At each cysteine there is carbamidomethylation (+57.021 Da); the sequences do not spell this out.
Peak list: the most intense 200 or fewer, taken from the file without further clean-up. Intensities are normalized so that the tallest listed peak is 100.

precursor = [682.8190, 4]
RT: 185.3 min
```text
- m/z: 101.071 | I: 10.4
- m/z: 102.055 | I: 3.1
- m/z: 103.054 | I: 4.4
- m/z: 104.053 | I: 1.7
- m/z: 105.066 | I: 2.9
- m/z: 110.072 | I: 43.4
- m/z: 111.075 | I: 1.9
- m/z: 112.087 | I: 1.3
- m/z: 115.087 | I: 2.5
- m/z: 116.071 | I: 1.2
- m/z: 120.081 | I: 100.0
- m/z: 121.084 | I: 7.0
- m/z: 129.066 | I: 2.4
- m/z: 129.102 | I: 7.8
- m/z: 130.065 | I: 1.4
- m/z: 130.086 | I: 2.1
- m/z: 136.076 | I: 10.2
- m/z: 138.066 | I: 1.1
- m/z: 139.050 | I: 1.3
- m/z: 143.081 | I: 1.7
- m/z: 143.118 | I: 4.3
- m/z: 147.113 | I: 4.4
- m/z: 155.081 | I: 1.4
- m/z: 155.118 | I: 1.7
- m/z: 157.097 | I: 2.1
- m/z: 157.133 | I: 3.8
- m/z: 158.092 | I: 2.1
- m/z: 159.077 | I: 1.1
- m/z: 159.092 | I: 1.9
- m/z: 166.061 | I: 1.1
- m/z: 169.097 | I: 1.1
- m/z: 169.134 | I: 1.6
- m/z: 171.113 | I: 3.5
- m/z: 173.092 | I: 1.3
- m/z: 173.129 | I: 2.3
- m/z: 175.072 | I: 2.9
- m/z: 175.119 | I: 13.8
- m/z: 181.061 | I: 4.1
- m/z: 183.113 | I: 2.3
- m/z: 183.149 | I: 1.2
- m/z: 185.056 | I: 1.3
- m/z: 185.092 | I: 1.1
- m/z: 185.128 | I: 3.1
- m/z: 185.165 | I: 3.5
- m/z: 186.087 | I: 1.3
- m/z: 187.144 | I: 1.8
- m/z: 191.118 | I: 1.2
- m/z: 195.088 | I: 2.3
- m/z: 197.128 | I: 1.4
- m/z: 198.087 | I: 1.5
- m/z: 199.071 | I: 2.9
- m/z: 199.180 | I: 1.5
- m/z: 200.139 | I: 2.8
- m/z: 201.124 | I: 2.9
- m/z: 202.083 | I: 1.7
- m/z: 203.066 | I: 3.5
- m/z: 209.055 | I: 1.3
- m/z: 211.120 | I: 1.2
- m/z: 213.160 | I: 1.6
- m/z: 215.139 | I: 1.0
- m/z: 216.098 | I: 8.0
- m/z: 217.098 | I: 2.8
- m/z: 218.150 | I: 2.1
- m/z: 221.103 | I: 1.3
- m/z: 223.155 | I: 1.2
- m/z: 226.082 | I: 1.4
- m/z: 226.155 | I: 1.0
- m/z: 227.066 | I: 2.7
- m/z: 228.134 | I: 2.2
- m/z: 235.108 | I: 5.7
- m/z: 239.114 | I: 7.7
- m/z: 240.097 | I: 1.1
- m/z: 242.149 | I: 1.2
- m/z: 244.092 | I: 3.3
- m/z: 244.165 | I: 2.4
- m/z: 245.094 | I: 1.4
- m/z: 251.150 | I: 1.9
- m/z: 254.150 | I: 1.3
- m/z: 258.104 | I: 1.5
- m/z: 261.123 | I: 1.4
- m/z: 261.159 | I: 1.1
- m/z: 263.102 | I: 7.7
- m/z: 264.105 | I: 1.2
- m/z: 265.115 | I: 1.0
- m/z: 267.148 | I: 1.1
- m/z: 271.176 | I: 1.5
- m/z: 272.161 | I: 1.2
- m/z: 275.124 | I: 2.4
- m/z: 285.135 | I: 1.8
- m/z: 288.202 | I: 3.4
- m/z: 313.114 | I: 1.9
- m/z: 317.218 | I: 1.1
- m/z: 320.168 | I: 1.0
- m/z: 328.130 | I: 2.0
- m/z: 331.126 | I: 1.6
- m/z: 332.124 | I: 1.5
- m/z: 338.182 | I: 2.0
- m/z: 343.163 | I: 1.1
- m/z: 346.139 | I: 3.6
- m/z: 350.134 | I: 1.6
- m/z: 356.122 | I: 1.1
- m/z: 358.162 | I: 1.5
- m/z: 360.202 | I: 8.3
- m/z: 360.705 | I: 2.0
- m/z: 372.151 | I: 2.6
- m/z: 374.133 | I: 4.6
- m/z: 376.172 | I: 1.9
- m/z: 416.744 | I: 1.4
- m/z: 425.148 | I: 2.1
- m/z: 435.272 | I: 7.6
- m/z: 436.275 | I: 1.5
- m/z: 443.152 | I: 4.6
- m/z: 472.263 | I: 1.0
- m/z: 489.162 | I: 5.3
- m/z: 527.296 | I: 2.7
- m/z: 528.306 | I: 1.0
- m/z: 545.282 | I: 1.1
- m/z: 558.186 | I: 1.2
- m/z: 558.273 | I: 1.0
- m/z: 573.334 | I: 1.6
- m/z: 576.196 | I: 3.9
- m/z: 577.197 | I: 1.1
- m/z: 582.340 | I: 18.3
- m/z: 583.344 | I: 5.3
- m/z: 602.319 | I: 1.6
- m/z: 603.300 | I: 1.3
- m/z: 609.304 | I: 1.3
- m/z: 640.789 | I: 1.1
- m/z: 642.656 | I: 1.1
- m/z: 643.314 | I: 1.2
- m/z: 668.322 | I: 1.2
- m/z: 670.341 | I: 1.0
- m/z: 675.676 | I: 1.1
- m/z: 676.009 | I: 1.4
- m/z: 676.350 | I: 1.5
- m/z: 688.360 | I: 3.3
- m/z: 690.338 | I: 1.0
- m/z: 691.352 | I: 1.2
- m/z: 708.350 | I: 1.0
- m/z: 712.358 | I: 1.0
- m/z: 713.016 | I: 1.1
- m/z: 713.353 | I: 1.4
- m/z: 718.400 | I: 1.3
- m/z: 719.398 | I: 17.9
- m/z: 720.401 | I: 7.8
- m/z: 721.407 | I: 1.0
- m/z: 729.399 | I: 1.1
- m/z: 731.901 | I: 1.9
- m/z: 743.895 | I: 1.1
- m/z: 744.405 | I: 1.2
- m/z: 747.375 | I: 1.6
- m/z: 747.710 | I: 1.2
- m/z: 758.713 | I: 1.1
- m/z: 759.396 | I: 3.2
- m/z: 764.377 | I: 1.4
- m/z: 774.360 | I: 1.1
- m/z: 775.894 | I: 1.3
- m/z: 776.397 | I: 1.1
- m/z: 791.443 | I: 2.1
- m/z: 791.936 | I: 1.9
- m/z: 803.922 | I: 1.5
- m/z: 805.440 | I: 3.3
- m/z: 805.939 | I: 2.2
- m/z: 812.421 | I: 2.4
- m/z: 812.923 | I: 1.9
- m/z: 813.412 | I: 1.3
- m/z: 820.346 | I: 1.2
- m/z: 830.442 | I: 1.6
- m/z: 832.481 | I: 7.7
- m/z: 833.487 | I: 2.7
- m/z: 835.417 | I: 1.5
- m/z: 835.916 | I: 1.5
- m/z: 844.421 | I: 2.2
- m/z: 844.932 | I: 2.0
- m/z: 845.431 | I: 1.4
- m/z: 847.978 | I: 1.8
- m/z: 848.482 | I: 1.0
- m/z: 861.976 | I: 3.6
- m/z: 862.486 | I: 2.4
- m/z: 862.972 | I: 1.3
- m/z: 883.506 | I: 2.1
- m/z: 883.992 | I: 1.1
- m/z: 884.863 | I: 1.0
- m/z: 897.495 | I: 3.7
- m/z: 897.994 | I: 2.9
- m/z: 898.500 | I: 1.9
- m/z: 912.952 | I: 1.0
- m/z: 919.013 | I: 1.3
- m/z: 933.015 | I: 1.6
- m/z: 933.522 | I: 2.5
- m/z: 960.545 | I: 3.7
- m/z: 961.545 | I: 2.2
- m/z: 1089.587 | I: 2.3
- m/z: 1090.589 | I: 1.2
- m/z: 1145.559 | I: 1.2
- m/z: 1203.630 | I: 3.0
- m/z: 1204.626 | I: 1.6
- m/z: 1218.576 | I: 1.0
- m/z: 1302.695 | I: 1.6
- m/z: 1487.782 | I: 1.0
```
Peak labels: 175.12 (y1 +R), 288.20 (y2 +L), 435.27 (y3 +F), 582.34 (y4 +F), 719.40 (y5 +H), 360.20 (y5++), 832.48 (y6 +L), 416.74 (y6++), 960.55 (y7 +Q), 1089.59 (y8 +E), 1203.63 (y9 +N), 602.32 (y9++), 1302.70 (y10 +V), 775.89 (y12++ +TM(+15.99)), 844.42 (y13++ +H), 912.95 (y14++ +H), 642.66 (y15+++ +T), 675.68 (y16+++ +V), 747.38 (y18+++ +SQ), 227.07 (b2 +(-17.03)-QD), 374.13 (b3 +F), 489.16 (b4 +D), 576.20 (b5 +S), 820.35 (b14++), 884.86 (b15++ +E), 158.09 (y1-NH3), 271.18 (y2-NH3), 472.26 (y7-NH3++), 743.90 (y12-CH4SO++), 812.42 (y13-CH4SO++), 835.42 (y13-H2O++), 209.06 (b2-H2O), 356.12 (b3-H2O), 558.19 (b5-H2O), 199.07 (a2), 346.14 (a3), 173.13 (int(VT-CO)), 175.07 (int(DS-CO)), 183.11 (int(VT-H2O)), 185.06 (int(DS-H2O)), 198.09 (int(SQ-H2O)), 200.14 (int(QV-CO)), 201.12 (int(VT)), 203.07 (int(DS)), 211.12 (int(TH-CO)), 216.10 (int(SQ)), 221.10 (int(TH-H2O)), 223.16 (int(LH-CO)), 226.08 (int(NE-H2O)), 228.13 (int(QV)), 235.11 (int(DF-CO)), 239.11 (int(TH)), 242.15 (int(QL)), 244.09 (int(NE)), 251.15 (int(LH)), 261.16 (int(FL)), 263.10 (int(DF)), 275.12 (int(HH)), 285.14 (int(HF)), 313.11 (int(DSQ-H2O)), 331.13 (int(DSQ)), 332.12 (int(FDS-H2O)), 338.18 (int(VTH)), 343.16 (int(VNE)), 350.13 (int(FDS)), 358.16 (int(THH-H2O)), 372.15 (int(NEQ)), 376.17 (int(THH)), 101.07 (imm Q), 102.06 (imm E), 104.05 (imm M), 110.07 (imm H), 112.09 (imm R-NH3), 120.08 (imm F), 111.08 (imm H 13C), 121.08 (imm F 13C), 264.11 (int(DF) 13C), 360.71 (y5++ 13C), 436.28 (y3 13C), 577.20 (b5 13C), 583.34 (y4 13C), 676.01 (y16+++ 13C), 720.40 (y5 13C), 721.41 (y5 13C2), 747.71 (y18+++ 13C), 776.40 (y12++ 13C), 812.92 (y13-CH4SO++ 13C), 833.49 (y6 13C), 835.92 (y13-H2O++ 13C), 961.55 (y7 13C), 1090.59 (y8 13C), 1204.63 (y9 13C)
Candidates:
1. (-17.03)-QDFDSQVTHHTM(+15.99)VNEQLHFFLR (prob. 99%)
Modifications: cyclisation to pyroglutamate on the N-terminus and oxidation on M12; Molecular formula: C121H174N34O37S; Error: -1.1 ppm; Bonds covered: 19 of 21; From protein: Citrate synthase (gltA, A0ABR4RII2); Taxon: Bordetella bronchiseptica; Observed mass: 2727.247 Da

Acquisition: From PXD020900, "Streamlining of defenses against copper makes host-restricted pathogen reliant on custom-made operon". Species of origin: Bordetella bronchiseptica. Sample conditions: material: cells; medium: Stainer-Scholte medium. The enzyme used for digestion was trypsin. Run on Q Exactive.